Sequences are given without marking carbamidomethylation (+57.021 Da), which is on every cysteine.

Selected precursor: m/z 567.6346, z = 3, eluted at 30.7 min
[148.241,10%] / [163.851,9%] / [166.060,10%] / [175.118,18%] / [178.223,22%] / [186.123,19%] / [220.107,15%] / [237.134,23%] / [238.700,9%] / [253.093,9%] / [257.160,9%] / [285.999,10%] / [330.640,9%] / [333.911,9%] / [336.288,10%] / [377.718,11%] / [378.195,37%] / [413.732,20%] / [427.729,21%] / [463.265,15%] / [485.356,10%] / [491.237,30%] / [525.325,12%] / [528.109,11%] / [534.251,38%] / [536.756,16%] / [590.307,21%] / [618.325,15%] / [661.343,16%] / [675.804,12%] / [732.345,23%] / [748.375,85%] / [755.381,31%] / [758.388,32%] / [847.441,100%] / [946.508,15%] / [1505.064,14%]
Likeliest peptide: GKAFVDHVVSAVGMQR
Match confidence: confident
Modified residues: none
Formula: C74H121N23O21S
Calculated mass: 1699.8828 Da
Error: -0.5 ppm
Bond coverage: 10 of 15
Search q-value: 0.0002
Protein's organism: Mycolicibacterium smegmatis
Measured neutral mass: 1699.882 Da
Fragment annotation: 175.118 = y1; 186.123 = b2; 237.134 = int HV; 253.093 = int DH; 257.160 = b3; 378.195 = b7++; 427.729 = b8++; 491.237 = y4; 590.307 = y5; 618.325 = b6; 661.343 = y6; 748.375 = y7; 755.381 = b7; 758.388 = y14++; 847.441 = y8; 946.508 = y9

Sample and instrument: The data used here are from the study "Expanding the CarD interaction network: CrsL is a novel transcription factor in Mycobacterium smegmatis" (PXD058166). Sampled organism(s): Mycolicibacterium smegmatis. FLAG pull-downs were used to find interaction partners of the essential transcription factor CarD and of ApeB in Mycobacterium smegmatis. Eluates from CarD-FLAG, ApeB-FLAG and untagged wild-type strains were analysed at exponential and stationary growth phase, one run each. Recorded for this sample: material: cells; genotype: wild type (untagged); time: stationary phase (24 h); medium: Middlebrook 7H9 with 0.2% glycerol and 0.05% Tween 80; extract: anti-FLAG immunoprecipitation eluate. Enzyme used for proteolysis: trypsin. Setup: Orbitrap Fusion Lumos, HCD.